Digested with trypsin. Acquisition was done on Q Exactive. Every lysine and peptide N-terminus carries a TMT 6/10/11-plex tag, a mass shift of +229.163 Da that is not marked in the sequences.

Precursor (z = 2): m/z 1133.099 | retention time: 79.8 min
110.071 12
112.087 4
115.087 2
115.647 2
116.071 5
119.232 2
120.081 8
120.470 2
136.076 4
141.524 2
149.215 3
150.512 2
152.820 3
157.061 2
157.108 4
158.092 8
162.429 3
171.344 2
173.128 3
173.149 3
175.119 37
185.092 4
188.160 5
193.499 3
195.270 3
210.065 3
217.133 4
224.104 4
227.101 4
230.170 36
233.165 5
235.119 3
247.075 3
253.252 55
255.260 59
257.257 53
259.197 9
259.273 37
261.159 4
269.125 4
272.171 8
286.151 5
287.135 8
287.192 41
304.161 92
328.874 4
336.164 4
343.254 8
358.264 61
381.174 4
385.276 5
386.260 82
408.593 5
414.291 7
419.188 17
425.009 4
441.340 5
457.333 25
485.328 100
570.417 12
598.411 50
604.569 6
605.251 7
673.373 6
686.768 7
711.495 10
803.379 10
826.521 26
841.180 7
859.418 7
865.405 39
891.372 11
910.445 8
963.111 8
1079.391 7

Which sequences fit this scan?
GVVIIDGTTVTDFIADDER
How sure: very high, 99%
Alternatives: n/a

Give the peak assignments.
175.119 y1+; 304.161 y2+; 419.188 y3+; 605.251 y5+; 865.405 y7+; 287.192 b1+; 386.260 b2+; 485.328 b3+; 598.411 b4+; 711.495 b5+; 826.521 b6+; 157.108 y1-H2O+; 158.092 y1-NH3+; 286.151 y2-H2O+; 287.135 y2-NH3+; 259.197 a1+; 358.264 a2+; 457.333 a3+; 570.417 a4+; 233.165 int(FI-CO); 261.159 int(FI); 112.087 imm(R-NH3); 120.081 imm(F); 230.170 tag ion

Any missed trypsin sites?
Count: 0.